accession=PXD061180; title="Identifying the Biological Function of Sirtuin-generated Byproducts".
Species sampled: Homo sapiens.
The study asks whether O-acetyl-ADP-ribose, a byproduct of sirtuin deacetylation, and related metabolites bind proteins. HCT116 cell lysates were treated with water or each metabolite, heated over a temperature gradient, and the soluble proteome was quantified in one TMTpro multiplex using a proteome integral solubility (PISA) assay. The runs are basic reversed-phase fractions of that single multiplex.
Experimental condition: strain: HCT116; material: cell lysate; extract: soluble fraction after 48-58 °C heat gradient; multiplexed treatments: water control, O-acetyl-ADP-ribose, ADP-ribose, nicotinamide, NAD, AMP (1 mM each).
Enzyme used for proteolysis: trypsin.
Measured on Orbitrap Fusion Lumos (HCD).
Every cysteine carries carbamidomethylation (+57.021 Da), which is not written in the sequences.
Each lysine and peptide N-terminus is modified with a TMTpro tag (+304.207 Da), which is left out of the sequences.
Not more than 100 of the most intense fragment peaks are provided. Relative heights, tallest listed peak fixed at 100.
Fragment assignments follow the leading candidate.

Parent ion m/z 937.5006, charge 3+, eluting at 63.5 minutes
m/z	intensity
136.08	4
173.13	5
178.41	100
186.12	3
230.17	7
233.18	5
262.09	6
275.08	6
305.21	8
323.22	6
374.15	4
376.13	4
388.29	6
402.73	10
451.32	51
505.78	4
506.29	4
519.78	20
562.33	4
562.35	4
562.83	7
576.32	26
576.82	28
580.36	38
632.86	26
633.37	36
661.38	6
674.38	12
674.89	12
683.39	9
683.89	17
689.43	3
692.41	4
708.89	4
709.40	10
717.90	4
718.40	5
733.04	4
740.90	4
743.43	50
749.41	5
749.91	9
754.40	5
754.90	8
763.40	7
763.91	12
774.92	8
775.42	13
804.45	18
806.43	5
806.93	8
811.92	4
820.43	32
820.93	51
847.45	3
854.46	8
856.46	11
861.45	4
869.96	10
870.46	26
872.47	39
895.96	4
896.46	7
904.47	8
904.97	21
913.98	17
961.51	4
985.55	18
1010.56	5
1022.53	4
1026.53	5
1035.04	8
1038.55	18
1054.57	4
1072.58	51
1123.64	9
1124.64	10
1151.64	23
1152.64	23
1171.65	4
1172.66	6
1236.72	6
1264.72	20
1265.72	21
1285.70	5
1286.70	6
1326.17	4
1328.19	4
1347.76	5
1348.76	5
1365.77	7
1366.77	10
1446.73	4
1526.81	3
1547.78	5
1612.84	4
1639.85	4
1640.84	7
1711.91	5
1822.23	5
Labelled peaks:
| m/z | ion |
|---|---|
| 451.32 | y1 +K |
| 580.36 | y2 +E |
| 743.43 | y3 +Y |
| 872.47 | y4 +E |
| 985.55 | y5 +L |
| 1072.58 | y6 +S |
| 1171.65 | y7 +V |
| 1285.70 | y8 +N |
| 689.43 | b3 +RVE |
| 804.45 | b4 +D |
| 402.73 | b4²⁺ |
| 1038.55 | b6 +AY |
| 519.78 | b6²⁺ |
| 1151.64 | b7 +I |
| 576.32 | b7²⁺ |
| 1264.72 | b8 +L |
| 632.86 | b8²⁺ |
| 1365.77 | b9 +T |
| 683.39 | b9²⁺ |
| 763.40 | b10²⁺ +C |
| 1639.85 | b11 +N |
| 820.43 | b11²⁺ |
| 869.96 | b12²⁺ +V |
| 562.35 | y2-H2O |
| 854.46 | y4-H2O |
| 1054.57 | y6-H2O |
| 1347.76 | b9-H2O |
| 674.38 | b9-H2O²⁺ |
| 754.40 | b10-H2O²⁺ |
| 811.92 | b11-NH3²⁺ |
| 861.45 | b12-NH3²⁺ |
| 904.47 | b13-H2O²⁺ |
| 904.97 | b13-NH3²⁺ |
| 1010.56 | a6 |
| 1123.64 | a7 |
| 1236.72 | a8 |
| 262.09 | internal TC |
| 275.08 | internal CN |
| 374.15 | internal CNV |
| 376.13 | internal TCN |
| 136.08 | Imm-Y |
| 305.21 | tag ion |
| 576.82 | b7²⁺ iso1 |
| 633.37 | b8²⁺ iso1 |
| 674.89 | b9-H2O²⁺ iso1 |
| 754.90 | b10-H2O²⁺ iso1 |
| 763.91 | b10²⁺ iso1 |
| 820.93 | b11²⁺ iso1 |
| 1124.64 | a7 iso1 |
| 1152.64 | b7 iso1 |
| 1265.72 | b8 iso1 |
| 1286.70 | y8 iso1 |
| 1348.76 | b9-H2O iso1 |
| 1366.77 | b9 iso1 |
First choice: RVEDAYILTCNVSLEYEK
Match confidence: 0.99
PTMs: only the fixed ones
Molecular formula: C112[13C]14H202N26[15N]4O39S
Precursor error: -0.6 ppm
Share of listed intensity explained: 68%
Bonds covered: 14 of 17
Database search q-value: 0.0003
Source protein: T-complex protein 1 subunit zeta (CCT6A, P40227)
Location: 224-241
Measured neutral mass: 2809.480 Da